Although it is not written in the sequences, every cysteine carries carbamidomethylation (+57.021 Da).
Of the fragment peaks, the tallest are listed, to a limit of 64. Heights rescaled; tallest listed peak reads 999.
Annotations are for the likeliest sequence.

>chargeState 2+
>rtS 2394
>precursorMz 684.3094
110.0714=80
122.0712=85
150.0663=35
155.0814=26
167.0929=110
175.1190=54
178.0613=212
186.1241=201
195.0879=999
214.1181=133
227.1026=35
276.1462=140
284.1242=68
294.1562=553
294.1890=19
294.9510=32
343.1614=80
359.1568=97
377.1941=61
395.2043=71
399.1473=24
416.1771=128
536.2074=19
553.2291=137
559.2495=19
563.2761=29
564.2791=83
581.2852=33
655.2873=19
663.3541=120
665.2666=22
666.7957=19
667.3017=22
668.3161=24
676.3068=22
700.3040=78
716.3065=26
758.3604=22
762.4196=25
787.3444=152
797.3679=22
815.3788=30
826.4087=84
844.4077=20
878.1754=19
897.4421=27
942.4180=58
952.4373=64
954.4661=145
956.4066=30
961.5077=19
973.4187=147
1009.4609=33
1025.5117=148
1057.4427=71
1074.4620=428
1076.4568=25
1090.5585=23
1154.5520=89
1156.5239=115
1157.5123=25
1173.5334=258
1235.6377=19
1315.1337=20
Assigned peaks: b2 (195.09), b3 (294.16), y9 (1074.46), y10 (1173.53), y7 (787.34), y8 (973.42), b3-H2O (276.15), y5 (553.23), y4 (416.18), a2 (167.09), y3 (359.16), imm H (110.07), y6 (700.30), b4 (395.20), y9-NH3 (1057.44), int(GPE) (284.12), b8 (952.44), b4-H2O (377.19), int(PE) (227.10), b5 (581.29), b9 (1009.46), b7 (815.38), b5-H2O (563.28), int(GP) (155.08), b6 (668.32), y4-NH3 (399.15), b7-H2O (797.37), y5-NH3 (536.21)
Leading candidate: GHVTWSFHGPEN - confident, 99%
PTMs: none
Theoretical neutral mass: 1366.6054 Da
Matched intensity: 65%
Source protein: Tyrosine-protein phosphatase non-receptor type 12 (PTPN12, Q05209)

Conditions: Species sampled: Homo sapiens. Ions fragmented via HCD.